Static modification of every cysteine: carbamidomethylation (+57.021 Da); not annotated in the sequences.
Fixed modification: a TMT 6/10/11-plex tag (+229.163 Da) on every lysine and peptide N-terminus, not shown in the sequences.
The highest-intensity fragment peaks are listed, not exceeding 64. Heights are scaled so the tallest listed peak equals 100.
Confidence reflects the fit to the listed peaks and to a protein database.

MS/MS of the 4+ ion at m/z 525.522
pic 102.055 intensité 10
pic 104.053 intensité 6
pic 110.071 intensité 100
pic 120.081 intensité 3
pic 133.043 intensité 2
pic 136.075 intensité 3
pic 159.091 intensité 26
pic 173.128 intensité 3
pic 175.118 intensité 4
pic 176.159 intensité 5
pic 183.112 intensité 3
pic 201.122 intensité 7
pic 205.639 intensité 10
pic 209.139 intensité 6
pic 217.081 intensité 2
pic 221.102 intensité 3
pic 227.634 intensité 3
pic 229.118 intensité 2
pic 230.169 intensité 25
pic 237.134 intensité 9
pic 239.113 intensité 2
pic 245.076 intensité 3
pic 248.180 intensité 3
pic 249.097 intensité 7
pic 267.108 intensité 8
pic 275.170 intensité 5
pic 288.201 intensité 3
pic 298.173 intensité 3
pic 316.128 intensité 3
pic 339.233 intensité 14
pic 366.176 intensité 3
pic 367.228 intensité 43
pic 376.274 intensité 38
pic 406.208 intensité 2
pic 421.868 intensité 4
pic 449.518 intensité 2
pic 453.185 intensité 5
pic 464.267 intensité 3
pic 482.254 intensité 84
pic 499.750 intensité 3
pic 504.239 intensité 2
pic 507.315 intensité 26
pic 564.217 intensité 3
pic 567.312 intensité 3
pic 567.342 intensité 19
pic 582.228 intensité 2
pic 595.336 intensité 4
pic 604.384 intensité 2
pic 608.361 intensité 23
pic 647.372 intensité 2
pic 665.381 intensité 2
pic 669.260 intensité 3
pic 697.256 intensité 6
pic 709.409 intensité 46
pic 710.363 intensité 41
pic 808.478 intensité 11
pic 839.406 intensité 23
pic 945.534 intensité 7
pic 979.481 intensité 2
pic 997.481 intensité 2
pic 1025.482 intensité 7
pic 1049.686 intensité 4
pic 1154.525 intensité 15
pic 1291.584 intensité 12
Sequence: HDLDEWEHVTTMK
Confidence in the match: high, 99%
Chemical formula: C87[13C]8H145N21[15N]2O28S
Theoretical neutral mass: 2098.0559 Da
Bond coverage: 12 of 12
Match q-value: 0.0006
Species: Nematostella vectensis
Order not fixed by the main ion series: none
Fragment ions:
102.06: immonium E
104.05: immonium M
110.07: immonium H
159.09: immonium W
173.13: int. VT-CO
183.11: int. VT-H2O
201.12: int. VT
209.14: int. HV-CO
217.08: int. DE-CO
229.12: int. DL
230.17: cleaved tag
237.13: int. HV
239.11: int. EH-CO
245.08: int. DE
249.10: int. EH-H2O
267.11: int. EH
298.17: b3++
316.13: int. EW
339.23: a1
366.18: int. EHV
367.23: b1
376.27: y1
453.19: int. WEH
464.27: y6-H2O++
482.25: b2
504.24: b6-H2O++
507.32: y2
567.34: a3
582.23: int. EWEH
595.34: b3
608.36: y3
709.41: y4
710.36: b4
808.48: y5
839.41: b5
945.53: y6
1025.48: b6
1154.53: b7
1291.58: b8

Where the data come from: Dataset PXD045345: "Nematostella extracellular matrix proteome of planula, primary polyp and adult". Organism: Nematostella vectensis. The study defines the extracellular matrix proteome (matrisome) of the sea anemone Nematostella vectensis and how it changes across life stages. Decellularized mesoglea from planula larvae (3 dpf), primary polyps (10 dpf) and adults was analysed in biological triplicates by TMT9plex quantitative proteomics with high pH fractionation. The sample: material: decellularized mesoglea (extracellular matrix). Proteolysis: trypsin. The instrument used was Q Exactive.